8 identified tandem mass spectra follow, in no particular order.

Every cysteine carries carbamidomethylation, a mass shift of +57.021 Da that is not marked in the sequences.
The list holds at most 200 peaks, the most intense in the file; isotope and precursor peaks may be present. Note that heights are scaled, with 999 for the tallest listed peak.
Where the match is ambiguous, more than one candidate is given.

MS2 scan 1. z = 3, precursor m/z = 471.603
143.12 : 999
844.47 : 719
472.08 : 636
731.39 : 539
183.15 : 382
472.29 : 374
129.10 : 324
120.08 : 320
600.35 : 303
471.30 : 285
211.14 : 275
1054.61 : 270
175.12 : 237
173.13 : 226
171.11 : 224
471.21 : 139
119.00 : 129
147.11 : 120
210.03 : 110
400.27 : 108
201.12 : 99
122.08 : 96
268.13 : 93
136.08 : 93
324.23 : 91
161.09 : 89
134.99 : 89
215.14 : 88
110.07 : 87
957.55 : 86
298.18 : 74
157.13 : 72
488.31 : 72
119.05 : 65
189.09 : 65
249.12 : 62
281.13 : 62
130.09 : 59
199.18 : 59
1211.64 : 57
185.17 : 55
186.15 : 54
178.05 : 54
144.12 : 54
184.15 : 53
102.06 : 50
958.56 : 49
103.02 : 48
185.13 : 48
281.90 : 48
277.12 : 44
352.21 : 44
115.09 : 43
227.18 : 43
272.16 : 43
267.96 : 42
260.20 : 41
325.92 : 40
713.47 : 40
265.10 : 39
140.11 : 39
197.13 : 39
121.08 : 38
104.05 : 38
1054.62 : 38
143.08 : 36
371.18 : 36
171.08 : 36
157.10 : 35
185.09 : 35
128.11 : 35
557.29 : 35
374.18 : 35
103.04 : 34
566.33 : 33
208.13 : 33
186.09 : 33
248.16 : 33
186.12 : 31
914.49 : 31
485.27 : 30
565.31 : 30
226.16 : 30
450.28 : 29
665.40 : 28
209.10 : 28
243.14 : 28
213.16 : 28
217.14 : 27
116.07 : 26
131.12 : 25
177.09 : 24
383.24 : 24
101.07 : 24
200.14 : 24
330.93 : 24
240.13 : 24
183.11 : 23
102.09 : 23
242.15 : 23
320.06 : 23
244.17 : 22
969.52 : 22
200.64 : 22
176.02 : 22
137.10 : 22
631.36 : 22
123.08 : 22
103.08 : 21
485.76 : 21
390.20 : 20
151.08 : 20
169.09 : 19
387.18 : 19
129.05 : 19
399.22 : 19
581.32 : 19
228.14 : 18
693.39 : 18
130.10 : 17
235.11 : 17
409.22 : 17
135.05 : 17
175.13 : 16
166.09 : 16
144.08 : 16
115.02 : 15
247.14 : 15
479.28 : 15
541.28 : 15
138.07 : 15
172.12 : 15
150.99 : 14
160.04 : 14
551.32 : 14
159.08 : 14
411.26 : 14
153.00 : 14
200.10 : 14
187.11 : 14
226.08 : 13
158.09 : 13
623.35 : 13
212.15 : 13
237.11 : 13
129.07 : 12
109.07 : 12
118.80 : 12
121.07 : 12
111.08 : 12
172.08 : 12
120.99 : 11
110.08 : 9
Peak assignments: y_1 at 175.12, y_3 at 400.27, y_3^2 at 200.64, y_5 at 600.35, y_6 at 731.39, y_7 at 844.47, y_8 at 957.55, y_8^2 at 479.28, y_9 at 1054.61, b_2 at 171.11, b_3 at 272.16, y_1-NH3 at 158.09, y_3-NH3 at 383.24, b_6-H2O at 551.32, a_2 at 143.12, a_3 at 244.17, internal SP-CO at 157.10, internal PI-CO at 183.15, internal SP at 185.09, internal IT-H2O at 197.13, internal IL-CO at 199.18, internal PI at 211.14, internal IT at 215.14, internal PK at 226.16, internal IL at 227.18, internal SPI at 298.18, internal PIL at 324.23, internal SPIL at 411.26, E immonium at 102.06, M immonium at 104.05, a_2+i at 144.12, b_2+i at 172.12, internal PI-CO+i at 184.15, internal PI+i at 212.15
Likeliest peptide: GITSPILMEAPKR
Reliability: 99%
Modifications: none; Taxon: Saccharomyces cerevisiae

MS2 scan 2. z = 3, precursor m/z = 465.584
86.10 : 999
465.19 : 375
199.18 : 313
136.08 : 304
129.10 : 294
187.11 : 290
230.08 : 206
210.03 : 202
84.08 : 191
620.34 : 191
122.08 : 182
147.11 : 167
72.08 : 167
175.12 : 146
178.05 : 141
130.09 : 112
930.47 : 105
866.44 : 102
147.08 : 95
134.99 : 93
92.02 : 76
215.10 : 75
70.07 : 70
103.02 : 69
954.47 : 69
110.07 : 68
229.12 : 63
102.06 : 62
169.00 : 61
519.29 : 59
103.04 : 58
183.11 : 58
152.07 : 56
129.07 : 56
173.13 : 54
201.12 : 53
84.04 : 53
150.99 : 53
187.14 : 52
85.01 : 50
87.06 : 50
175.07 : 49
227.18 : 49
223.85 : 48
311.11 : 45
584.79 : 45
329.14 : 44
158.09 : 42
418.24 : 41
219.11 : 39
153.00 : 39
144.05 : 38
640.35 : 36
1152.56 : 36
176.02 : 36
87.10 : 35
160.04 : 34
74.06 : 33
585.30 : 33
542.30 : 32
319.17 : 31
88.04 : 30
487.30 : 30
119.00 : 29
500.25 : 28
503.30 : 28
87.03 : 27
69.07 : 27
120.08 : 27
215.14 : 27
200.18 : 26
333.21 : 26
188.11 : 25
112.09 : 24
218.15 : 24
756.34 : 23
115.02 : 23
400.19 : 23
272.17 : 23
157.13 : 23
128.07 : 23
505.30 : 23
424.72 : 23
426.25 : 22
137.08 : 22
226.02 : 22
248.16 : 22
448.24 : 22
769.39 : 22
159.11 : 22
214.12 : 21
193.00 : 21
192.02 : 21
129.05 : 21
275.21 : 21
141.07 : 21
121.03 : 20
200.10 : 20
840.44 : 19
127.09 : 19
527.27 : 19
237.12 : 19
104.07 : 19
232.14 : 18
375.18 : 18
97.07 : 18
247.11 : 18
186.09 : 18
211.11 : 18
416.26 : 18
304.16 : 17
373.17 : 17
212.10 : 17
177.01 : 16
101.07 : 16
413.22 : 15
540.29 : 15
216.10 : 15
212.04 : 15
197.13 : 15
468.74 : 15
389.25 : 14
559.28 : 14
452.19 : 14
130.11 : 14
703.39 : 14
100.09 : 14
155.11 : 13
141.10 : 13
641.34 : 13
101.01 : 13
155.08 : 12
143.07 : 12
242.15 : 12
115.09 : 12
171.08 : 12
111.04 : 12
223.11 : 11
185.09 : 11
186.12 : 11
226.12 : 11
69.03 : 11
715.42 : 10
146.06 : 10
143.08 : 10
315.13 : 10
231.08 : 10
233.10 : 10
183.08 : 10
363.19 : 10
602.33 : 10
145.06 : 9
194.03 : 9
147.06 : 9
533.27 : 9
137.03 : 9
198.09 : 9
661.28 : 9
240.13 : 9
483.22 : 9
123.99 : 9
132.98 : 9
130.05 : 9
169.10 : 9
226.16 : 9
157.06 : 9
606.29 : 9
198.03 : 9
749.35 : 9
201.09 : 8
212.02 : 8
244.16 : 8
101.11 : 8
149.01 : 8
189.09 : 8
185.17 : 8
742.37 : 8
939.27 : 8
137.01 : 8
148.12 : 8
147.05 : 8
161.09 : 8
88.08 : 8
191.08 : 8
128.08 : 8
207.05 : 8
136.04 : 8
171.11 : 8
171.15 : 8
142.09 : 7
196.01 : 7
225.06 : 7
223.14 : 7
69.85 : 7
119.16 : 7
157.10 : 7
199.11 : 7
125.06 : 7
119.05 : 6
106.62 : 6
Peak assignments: y_1 at 147.11, y_1^2 at 74.06, y_2 at 275.21, y_3 at 389.25, y_4 at 503.30, y_5 at 640.35, y_6 at 769.39, y_7 at 840.44, y_8 at 954.47, y_9^2 at 527.27, y_10^2 at 584.79, y_11^2 at 641.34, b_2 at 227.18, y_1-H2O at 129.10, y_1-NH3 at 130.09, y_8-H2O^2 at 468.74, a_2 at 199.18, internal NAE at 315.13, internal DVN at 329.14, internal DVNA at 400.19, internal NAEH at 452.19, V immonium at 72.08, E-H2O immonium at 84.04, K-NH3 immonium at 84.08, L/I immonium at 86.10, N immonium at 87.06, D immonium at 88.04, K immonium at 101.11, E immonium at 102.06, H immonium at 110.07, L/I immonium+i at 87.10, y_1-H2O+i at 130.11, y_1+i at 148.12, a_2+i at 200.18
Likeliest peptide: IIDVNAEHNNKK
Reliability: 99%
Modifications: none; Taxon: Saccharomyces cerevisiae

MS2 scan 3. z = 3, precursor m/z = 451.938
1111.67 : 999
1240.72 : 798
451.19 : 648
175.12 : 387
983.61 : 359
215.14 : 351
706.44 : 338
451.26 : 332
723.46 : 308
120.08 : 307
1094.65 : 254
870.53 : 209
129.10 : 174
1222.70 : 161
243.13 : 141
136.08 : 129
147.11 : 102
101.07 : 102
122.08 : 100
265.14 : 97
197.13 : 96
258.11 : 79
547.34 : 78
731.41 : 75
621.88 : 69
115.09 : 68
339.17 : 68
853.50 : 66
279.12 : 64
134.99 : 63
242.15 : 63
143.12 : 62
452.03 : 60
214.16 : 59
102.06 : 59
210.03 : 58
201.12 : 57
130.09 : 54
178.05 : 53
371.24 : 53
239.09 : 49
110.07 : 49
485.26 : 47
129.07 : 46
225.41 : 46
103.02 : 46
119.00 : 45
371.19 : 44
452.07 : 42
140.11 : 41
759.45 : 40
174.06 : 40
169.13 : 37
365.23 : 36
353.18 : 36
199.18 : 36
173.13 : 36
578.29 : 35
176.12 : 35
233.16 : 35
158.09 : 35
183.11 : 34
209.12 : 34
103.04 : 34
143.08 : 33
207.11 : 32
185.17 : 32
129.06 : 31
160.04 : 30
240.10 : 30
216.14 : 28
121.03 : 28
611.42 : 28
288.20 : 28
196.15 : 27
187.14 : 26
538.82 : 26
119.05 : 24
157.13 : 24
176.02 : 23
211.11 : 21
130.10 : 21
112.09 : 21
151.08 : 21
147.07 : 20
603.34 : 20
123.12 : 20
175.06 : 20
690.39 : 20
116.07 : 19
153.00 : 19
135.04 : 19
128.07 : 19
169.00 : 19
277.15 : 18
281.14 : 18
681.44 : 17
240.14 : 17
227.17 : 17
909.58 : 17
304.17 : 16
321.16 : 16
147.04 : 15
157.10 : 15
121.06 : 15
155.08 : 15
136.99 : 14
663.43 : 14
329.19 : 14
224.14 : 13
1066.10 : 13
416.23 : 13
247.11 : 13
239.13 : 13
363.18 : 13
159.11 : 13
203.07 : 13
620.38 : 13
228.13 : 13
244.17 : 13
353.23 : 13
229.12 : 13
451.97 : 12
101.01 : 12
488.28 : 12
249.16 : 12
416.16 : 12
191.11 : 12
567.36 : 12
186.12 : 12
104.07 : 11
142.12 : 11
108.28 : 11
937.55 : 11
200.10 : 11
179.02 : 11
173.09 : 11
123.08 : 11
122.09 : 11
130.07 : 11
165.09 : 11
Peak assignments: y_1 at 175.12, y_3 at 371.24, y_3^2 at 186.12, y_6 at 723.46, y_7 at 870.53, y_8 at 983.61, y_9 at 1111.67, y_10 at 1240.72, b_2 at 243.13, b_3 at 371.19, y_1-NH3 at 158.09, y_3-H2O at 353.23, y_6-NH3 at 706.44, y_7-NH3 at 853.50, y_9-NH3 at 1094.65, y_10-H2O at 1222.70, b_3-H2O at 353.18, a_2 at 215.14, internal PV-CO at 169.13, internal PV at 197.13, internal QL-CO at 214.16, internal EQ-H2O at 240.10, internal QL at 242.15, internal EQ at 258.11, Q immonium at 101.07, E immonium at 102.06, R-NH3 immonium at 112.09, F immonium at 120.08, y_1+i at 176.12, a_2+i at 216.14
Likeliest peptide: IEQLFPVRPVR
Reliability: 99%
Modifications: none; Taxon: Saccharomyces cerevisiae

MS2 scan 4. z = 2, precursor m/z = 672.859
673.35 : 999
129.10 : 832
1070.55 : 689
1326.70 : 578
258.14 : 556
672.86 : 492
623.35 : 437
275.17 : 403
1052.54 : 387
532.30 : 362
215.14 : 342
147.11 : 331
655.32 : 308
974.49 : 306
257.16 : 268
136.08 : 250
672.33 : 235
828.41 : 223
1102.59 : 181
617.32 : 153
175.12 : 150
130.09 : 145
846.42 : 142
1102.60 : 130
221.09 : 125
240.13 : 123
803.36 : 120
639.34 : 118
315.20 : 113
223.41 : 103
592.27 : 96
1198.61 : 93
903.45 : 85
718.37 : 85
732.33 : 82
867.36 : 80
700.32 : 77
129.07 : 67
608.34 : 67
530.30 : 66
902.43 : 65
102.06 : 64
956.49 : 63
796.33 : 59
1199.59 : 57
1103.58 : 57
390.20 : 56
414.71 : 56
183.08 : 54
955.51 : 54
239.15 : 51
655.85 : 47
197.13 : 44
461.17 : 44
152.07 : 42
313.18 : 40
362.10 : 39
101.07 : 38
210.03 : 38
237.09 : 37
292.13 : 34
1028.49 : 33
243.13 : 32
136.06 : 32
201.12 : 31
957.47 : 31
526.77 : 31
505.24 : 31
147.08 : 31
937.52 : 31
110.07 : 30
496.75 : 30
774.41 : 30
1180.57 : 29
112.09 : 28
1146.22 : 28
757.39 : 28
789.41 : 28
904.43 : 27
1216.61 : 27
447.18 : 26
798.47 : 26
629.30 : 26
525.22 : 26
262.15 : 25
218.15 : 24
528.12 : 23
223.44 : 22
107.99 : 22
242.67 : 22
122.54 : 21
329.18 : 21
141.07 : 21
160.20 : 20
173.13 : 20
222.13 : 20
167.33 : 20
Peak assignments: y_1 at 147.11, y_2 at 275.17, y_3 at 390.20, y_6 at 774.41, y_7 at 903.45, y_8 at 974.49, y_9 at 1102.59, y_10^2 at 608.34, b_2 at 243.13, b_8 at 955.51, b_9 at 1070.55, b_10 at 1198.61, y_1-H2O at 129.10, y_1-NH3 at 130.09, y_2-H2O at 257.16, y_2-NH3 at 258.14, y_6-NH3 at 757.39, y_8-H2O at 956.49, y_8-NH3 at 957.47, b_8-H2O at 937.52, b_9-H2O at 1052.54, b_9-H2O^2 at 526.77, a_1 at 102.06, a_2 at 215.14, p^2 at 672.86, internal KAE at 329.18, Q immonium at 101.07, R-NH3 immonium at 112.09
Likeliest peptide: EIKAERVEDQK
Reliability: 99%
Modifications: none; Taxon: Saccharomyces cerevisiae

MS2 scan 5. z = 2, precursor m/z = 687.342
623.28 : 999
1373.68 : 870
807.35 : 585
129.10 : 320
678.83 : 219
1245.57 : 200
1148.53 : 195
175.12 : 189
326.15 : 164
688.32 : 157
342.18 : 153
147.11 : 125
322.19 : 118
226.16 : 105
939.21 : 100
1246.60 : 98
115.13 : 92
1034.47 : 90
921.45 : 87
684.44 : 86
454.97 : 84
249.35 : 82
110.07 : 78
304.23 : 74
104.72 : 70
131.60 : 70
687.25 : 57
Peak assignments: y_1 at 175.12, y_7 at 807.35, y_9 at 1034.47, y_10 at 1148.53, y_11 at 1245.57, b_2 at 226.16, b_3-H2O at 322.19, p-NH3^2 at 678.83, p at 1373.68, internal NNL at 342.18
Likeliest peptide: KPNNLSSNENTR
Reliability: 90%
Modifications: none; Taxon: Saccharomyces cerevisiae

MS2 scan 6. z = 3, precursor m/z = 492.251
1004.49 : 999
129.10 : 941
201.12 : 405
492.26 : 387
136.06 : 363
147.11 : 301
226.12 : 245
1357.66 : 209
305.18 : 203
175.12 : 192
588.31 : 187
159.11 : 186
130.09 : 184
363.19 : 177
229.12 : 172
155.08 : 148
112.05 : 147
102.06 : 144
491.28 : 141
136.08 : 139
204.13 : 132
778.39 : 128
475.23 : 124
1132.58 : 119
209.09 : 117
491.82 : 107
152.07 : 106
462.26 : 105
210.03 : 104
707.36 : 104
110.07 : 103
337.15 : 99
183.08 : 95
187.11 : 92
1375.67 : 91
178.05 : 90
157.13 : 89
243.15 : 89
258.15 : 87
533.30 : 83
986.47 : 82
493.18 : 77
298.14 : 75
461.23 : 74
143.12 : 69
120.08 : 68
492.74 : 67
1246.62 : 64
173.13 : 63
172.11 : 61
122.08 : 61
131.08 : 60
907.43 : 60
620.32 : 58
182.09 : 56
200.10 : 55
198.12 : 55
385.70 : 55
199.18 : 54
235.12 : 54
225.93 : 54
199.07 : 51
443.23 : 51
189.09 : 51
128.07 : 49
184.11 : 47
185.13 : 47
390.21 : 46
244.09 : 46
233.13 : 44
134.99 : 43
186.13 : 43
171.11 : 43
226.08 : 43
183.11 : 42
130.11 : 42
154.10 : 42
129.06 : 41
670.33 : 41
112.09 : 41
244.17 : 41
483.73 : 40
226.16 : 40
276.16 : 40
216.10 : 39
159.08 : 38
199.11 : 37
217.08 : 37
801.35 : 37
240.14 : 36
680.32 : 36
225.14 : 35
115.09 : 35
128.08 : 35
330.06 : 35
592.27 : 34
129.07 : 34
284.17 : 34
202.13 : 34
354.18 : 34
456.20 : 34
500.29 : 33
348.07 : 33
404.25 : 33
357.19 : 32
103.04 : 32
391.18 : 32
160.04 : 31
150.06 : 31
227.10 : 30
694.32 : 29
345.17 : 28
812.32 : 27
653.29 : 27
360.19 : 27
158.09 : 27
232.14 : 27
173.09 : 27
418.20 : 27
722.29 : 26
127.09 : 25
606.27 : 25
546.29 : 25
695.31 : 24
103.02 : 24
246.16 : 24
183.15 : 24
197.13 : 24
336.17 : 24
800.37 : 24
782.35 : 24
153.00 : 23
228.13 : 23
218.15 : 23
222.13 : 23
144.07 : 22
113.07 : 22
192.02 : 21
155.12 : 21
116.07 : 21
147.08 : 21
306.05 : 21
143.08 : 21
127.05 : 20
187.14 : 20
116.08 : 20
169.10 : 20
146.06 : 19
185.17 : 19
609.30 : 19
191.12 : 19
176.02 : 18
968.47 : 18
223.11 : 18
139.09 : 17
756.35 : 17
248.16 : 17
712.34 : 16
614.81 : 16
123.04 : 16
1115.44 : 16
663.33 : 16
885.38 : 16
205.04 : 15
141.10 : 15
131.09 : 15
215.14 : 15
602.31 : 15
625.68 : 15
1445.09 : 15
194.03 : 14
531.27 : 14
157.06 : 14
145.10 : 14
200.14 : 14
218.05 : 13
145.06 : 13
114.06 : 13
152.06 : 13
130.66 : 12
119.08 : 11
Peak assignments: y_1 at 147.11, y_2 at 204.13, y_3 at 305.18, y_4 at 404.25, y_6 at 620.32, y_7 at 707.36, y_7^2 at 354.18, y_8 at 778.39, y_9 at 907.43, y_10 at 1004.49, y_11 at 1132.58, y_12 at 1246.62, y_13 at 1375.67, b_2 at 229.12, y_1-H2O at 129.10, y_1-NH3 at 130.09, y_2-H2O at 186.13, y_2-NH3 at 187.11, y_6-H2O at 602.31, y_7-H2O^2 at 345.17, y_10-H2O at 986.47, y_12-H2O^2 at 614.81, y_13-H2O at 1357.66, b_6-NH3 at 680.32, b_9-H2O^2 at 483.73, a_2 at 201.12, internal VTG-H2O at 240.14, internal VTG at 258.15, internal PEA at 298.14, E immonium at 102.06, y_1-H2O+i at 130.11, a_2+i at 202.13
Likeliest peptide: VENKPEASESVTGK
Reliability: 99%
Modifications: none; Taxon: Saccharomyces cerevisiae

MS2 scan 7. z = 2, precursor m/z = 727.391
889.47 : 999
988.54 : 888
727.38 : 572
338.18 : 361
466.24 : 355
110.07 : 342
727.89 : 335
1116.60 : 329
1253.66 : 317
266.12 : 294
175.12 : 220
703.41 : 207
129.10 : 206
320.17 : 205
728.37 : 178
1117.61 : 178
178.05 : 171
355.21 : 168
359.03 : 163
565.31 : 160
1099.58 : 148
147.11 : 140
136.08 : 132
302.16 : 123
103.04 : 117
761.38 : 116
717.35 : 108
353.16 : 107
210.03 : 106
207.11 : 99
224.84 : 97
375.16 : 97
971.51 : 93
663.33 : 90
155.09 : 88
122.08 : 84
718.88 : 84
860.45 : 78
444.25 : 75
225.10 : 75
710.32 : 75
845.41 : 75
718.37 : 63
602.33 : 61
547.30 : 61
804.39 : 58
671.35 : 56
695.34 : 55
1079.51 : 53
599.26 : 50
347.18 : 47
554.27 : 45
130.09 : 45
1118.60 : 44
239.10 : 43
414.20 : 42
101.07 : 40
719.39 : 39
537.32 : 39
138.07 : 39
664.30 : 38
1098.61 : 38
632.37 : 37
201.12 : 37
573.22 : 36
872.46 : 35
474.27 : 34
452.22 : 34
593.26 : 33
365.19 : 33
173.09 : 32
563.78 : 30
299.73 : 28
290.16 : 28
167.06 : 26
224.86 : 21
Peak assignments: y_1 at 147.11, y_5 at 632.37, y_6 at 703.41, y_8 at 889.47, y_9 at 988.54, y_10 at 1116.60, y_11 at 1253.66, b_2 at 201.12, b_3 at 338.18, b_4 at 466.24, b_5 at 565.31, y_1-H2O at 129.10, y_1-NH3 at 130.09, y_9-NH3 at 971.51, b_3-H2O at 320.17, b_5-H2O at 547.30, a_5 at 537.32, p-NH3^2 at 718.88, internal SH at 225.10, internal HQ at 266.12, internal SHQ at 353.16, internal HQV at 365.19, Q immonium at 101.07, H immonium at 110.07, p-NH3^2+i at 719.39
Likeliest peptide: LSHQVGEASRLEK
Reliability: 99%
Modifications: none; Taxon: Saccharomyces cerevisiae

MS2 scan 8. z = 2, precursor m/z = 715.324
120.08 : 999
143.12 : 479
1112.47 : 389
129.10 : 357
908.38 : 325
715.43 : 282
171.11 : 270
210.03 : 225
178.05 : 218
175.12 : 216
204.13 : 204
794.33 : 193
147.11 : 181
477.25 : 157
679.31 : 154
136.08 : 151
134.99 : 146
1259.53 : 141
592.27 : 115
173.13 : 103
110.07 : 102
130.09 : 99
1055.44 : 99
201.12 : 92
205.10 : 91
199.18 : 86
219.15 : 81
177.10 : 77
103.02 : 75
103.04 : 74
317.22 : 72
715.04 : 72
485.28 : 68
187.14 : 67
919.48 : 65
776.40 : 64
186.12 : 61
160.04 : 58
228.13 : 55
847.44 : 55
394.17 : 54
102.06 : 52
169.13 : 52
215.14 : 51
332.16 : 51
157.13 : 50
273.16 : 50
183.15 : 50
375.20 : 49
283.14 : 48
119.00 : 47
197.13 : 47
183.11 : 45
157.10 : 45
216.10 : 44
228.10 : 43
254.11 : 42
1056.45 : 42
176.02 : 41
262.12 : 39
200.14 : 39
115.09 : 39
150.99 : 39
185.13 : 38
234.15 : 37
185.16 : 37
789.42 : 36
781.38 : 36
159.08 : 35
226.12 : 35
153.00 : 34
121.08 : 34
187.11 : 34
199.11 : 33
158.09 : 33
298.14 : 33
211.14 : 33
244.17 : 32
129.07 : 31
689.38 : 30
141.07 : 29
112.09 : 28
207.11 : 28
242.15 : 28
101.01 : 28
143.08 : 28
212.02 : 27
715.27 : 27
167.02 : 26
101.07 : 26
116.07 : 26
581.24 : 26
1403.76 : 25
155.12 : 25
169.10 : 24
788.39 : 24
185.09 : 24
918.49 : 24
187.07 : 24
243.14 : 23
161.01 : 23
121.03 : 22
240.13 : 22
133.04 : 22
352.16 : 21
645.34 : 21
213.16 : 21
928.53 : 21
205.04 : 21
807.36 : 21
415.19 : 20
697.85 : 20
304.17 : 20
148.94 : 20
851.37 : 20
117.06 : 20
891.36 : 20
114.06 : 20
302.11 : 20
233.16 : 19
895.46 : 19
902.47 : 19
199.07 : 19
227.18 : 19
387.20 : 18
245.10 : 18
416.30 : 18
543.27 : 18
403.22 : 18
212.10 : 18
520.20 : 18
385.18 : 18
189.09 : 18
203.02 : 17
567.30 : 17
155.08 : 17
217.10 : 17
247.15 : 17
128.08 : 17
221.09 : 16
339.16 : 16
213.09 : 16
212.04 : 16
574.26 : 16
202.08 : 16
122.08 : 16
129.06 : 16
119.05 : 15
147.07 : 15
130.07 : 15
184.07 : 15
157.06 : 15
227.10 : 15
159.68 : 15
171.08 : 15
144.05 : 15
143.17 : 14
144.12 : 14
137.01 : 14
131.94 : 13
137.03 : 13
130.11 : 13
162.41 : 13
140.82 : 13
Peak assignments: y_1 at 147.11, y_2 at 204.13, y_3 at 317.22, y_4 at 477.25, y_5 at 592.27, y_6 at 679.31, y_7 at 794.33, y_8 at 908.38, y_9 at 1055.44, y_10 at 1112.47, y_11 at 1259.53, b_2 at 171.11, b_4 at 375.20, y_1-H2O at 129.10, y_1-NH3 at 130.09, y_2-H2O at 186.12, y_2-NH3 at 187.11, y_5-H2O at 574.26, y_8-NH3 at 891.36, a_2 at 143.12, internal FG-CO at 177.10, internal FG at 205.10, internal VF-CO at 219.15, internal VF at 247.15, internal FN at 262.12, internal FGF at 352.16, F immonium at 120.08, C(cam) immonium at 133.04, F immonium+i at 121.08, y_1-H2O+i at 130.11, a_2+i at 144.12
Likeliest peptide: AVFGFNDSDCIGK
Reliability: 99%
Modifications: only the fixed ones; Taxon: Saccharomyces cerevisiae

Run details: Species listed for the study: Chlamydomonas reinhardtii and Saccharomyces cerevisiae. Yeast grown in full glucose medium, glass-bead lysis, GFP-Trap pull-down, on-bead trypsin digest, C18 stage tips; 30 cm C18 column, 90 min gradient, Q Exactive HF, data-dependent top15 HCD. The peptides result from digestion with trypsin. Measurements were performed with Q Exactive HF as the instrument. Processing: isotope clusters collapsed and converted to charge 1; other peaks left as measured.